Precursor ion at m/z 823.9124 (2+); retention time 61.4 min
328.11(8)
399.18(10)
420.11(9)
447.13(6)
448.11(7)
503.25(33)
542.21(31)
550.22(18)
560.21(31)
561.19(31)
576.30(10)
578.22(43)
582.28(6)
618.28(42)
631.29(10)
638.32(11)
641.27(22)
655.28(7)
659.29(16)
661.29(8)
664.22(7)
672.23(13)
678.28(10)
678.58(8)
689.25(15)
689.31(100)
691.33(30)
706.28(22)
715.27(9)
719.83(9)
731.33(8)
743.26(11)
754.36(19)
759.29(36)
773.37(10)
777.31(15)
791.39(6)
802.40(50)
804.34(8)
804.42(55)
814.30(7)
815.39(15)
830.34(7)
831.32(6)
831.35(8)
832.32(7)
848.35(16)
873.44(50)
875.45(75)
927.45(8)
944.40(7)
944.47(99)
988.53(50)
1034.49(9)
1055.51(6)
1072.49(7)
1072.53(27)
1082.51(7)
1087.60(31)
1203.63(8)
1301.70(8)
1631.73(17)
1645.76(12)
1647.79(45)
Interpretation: EESVDVLAIDNTSVR
Confidence: 99%
PTMs: none
Chemical formula: C68H115N19O28
Calculated monoisotopic mass: 1645.8159 Da
Precursor error: -3.4 ppm
Explained intensity: 31%
From protein: Methylmalonyl-CoA mutase, mitochondrial (MMUT, Q9GK13)
Protein positions: 497-511
Order not shown by the fragments: E1-S3, V4-D5, N11-R15
Peak labels: 576.30: y5, 691.33: y6, 804.42: y7, 875.45: y8, 988.53: y9, 1087.60: y10, 1301.70: y12, 560.21: b5, 659.29: b6, 328.11: b3-H2O, 542.21: b5-H2O, 641.27: b6-H2O, 754.36: b7-H2O, 631.29: a6, 815.39: precursor-NH3 2+

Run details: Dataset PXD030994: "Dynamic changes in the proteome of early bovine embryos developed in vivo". In terms of species, the sample is from Bos taurus. The digestion used trypsin. MS/MS acquired on timsTOF Pro.